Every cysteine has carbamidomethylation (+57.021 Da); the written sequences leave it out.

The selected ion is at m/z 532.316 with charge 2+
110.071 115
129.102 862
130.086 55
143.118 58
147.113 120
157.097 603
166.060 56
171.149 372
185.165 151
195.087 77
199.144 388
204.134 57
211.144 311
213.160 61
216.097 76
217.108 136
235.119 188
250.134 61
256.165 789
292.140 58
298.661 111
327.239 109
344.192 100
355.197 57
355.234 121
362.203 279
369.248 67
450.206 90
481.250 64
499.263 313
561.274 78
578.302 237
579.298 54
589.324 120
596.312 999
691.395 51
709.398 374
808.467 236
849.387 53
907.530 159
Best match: GVVVLPHGTGK (secure, 99%)
Mods: none
Elemental formula: C48H82N14O13
Calculated monoisotopic mass: 1062.6186 Da
Bonds covered: 8 of 10
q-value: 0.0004
Precursor neutral mass: 1062.617 Da
Residues whose order the peaks leave open: G1-V2, G8-T9
Fragment annotation: immonium H at 110.071; a2 at 129.102; y1-NH3 at 130.086; y1 at 147.113; b2 at 157.097; int(VV-CO) at 171.149; int(VL-CO) at 185.165; int(HG) at 195.087; int(VV) at 199.144; y2 at 204.134; int(LP) at 211.144; int(VL) at 213.160; int(GTG) at 216.097; int(PH) at 235.119; y5++ at 250.134; b3 at 256.165; int(PHG) at 292.140; y6++ at 298.661; a4 at 327.239; y4-H2O at 344.192; b4 at 355.234; y4 at 362.203; int(PHGTG) at 450.206; y5-H2O at 481.250; y5 at 499.263; y6-H2O at 578.302; y6 at 596.312; y7-H2O at 691.395; y7 at 709.398; y8 at 808.467; y9 at 907.530

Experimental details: Digestion of the proteins employed trypsin. Instrument and fragmentation method: Q Exactive, HCD.